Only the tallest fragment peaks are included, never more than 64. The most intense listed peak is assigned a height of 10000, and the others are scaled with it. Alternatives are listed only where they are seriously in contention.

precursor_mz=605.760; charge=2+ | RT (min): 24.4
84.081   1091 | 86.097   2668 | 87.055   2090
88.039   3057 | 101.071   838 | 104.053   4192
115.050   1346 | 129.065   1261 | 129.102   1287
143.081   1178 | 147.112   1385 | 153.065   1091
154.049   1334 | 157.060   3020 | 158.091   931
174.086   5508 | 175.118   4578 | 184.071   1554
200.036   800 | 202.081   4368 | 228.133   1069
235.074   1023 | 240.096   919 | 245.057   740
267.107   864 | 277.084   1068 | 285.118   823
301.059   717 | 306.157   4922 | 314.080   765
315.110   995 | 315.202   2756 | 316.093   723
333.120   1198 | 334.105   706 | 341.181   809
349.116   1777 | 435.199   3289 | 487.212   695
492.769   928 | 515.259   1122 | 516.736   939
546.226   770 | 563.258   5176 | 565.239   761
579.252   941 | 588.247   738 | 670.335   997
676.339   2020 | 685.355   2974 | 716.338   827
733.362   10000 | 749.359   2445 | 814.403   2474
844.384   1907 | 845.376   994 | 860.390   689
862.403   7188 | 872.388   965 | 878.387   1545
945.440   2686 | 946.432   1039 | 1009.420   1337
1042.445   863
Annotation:
immonium L/I 86.097
a1 87.055
immonium Q 101.071
immonium M 104.053
y1-NH3 158.091
a2 174.086
y1 175.118
b2-H2O 184.071
b2 202.081
internal SM[+15.9949] 235.074
internal M[+15.9949]E 277.084
b3-CH4SO 285.118
y2 306.157
internal M[+15.9949]EG-H2O 316.093
internal M[+15.9949]EG 334.105
b3 349.116
y3 435.199
y4-NH3 546.226
y4 563.258
y5 676.339
y6-NH3 716.338
y6 733.362
y7-NH3 845.376
y7 862.403
y8-CH4SO 945.440
Suggested sequence: NSM[+15.9949]EGLQEMR (prob. 99%)
Modified residues: oxidation on M3; Chemical formula: C46H79N15O19S2; Calculated mass: 1209.5118 Da; Protein match: Pyruvate:ferredoxin oxidoreductase, beta subunit (porB, A0A0K2G8G1); Location: 247-256; Precursor neutral mass: 1209.505 Da; Order not fixed by the main ion series: N1-S2

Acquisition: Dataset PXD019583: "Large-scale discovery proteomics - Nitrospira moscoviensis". The sample analysed here came from Nitrospira moscoviensis. Experimental condition: run type: fraction series; strain: M-1; genome: NZ_CP011801.1; material: cells; medium: NOB mineral salts medium with nitrite; setting: membrane bioreactor, steady state; extract: soluble protein fraction, high pH reversed-phase fractionated; fraction: high pH fraction 2. Digest: trypsin. Spectra were acquired on Q Exactive.